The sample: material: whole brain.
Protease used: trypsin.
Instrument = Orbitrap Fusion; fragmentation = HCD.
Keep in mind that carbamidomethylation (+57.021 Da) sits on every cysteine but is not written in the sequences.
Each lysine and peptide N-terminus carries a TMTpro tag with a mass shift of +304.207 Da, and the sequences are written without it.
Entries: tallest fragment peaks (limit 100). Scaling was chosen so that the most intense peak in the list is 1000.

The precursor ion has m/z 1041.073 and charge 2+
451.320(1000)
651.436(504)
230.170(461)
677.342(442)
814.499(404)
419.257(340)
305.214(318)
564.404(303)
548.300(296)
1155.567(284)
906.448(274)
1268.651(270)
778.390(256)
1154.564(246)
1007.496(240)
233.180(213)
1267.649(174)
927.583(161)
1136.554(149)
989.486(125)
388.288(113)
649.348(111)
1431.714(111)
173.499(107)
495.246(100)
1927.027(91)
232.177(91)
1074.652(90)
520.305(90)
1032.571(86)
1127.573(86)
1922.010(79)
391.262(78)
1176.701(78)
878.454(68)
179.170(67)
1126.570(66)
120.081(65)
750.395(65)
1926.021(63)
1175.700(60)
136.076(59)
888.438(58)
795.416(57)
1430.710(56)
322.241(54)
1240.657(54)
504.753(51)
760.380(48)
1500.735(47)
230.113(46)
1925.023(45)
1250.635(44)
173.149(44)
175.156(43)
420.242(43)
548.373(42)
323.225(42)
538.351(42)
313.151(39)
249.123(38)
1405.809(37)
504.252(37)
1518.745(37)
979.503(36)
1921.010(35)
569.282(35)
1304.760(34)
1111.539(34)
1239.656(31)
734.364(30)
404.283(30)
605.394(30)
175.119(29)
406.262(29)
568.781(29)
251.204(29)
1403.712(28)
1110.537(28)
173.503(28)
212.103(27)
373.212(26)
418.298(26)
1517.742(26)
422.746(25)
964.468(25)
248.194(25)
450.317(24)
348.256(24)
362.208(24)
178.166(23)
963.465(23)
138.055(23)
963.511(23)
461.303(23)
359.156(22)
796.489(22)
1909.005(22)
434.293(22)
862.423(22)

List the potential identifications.
NEETQTFIYSLK, probability 99%

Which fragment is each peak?
imm(F) 120.081; imm(Y) 136.076; int. TQ-H2O 212.103; int. TQ 230.113; int. TF 249.123; tag ion 305.214; int. ETQ 359.156; int. TFI 362.208; a_1 391.262; b_1 419.257; y_1-NH3 434.293; y_1 451.320; a_2 520.305; b_2 548.300; y_2 564.404; a_3 649.348; y_3 651.436; b_3 677.342; a_4 750.395; b_4-H2O 760.380; b_4 778.390; y_4-H2O 796.489; y_4 814.499; a_5 878.454; b_5-H2O 888.438; b_5 906.448; y_5 927.583; a_6 979.503; b_6-H2O 989.486; b_6 1007.496; y_6 1074.652; a_7 1126.570; a_7 isotope 1127.573; b_7-H2O 1136.554; b_7 1154.564; b_7 isotope 1155.567; y_7 1175.700; y_7 isotope 1176.701; a_8 1239.656; b_8 1267.649; b_8 isotope 1268.651; b_9 1430.710; b_10 1517.742; b_10 isotope 1518.745

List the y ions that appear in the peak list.
y1, y2, y3, y4, y5, y6 and y7.

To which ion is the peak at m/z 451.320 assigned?
m/z 451.320 represents y_1, namely the last residue (K), charge 1+.

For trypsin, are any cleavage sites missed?
There are none.

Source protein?
Fibronectin type III and SPRY domain-containing protein 1 (Fsd1, A0A9K3Y875), residues 19 to 30.